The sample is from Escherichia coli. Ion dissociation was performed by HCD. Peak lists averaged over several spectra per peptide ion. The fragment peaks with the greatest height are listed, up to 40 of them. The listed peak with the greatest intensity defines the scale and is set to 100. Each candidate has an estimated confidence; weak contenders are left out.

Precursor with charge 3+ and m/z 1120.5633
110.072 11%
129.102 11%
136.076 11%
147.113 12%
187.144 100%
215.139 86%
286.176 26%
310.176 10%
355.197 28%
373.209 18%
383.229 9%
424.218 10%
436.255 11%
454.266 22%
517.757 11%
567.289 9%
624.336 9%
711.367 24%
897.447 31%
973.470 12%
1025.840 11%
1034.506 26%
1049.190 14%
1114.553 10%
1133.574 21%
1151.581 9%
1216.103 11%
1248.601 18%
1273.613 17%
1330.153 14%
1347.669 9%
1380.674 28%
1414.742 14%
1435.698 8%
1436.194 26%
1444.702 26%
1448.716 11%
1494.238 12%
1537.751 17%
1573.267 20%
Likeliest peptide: TLASVQTLDESRLPEGDVTVDVHWSSLNYK
Match probability: 99%
Calculated mass: 3358.6681 Da
Share of listed intensity explained: 96%
Protein match: Probable acrylyl-CoA reductase AcuI (acuI, P26646)
Position in protein: 13-42
Taxon: Escherichia coli
Order not fixed by the main ion series: T1-L2, S11-L13, P14-V18, S26-L27
Peak annotations: 110.072 (Imm-H), 129.102 (y1-H2O), 136.076 (Imm-Y), 147.113 (y1), 187.144 (a2), 215.139 (b2), 286.176 (b3), 310.176 (y2), 355.197 (b4-H2O), 373.209 (b4), 424.218 (y3), 454.266 (b5-H2O), 517.757 (y8^2), 567.289 (y9^2), 624.336 (y5), 711.367 (y6), 897.447 (y7), 973.470 (y17^2), 1034.506 (y8), 1049.190 (y28^3), 1114.553 (prec-H2O^3), 1133.574 (y9), 1151.581 (y20^2), 1216.103 (y21^2), 1248.601 (y10), 1273.613 (y22^2), 1330.153 (y23^2), 1347.669 (y11), 1380.674 (y24^2), 1414.742 (b13), 1435.698 (y25-H2O^2), 1436.194 (y25-NH3^2), 1444.702 (y25^2), 1448.716 (y12), 1494.238 (y26^2), 1537.751 (y27^2), 1573.267 (y28^2)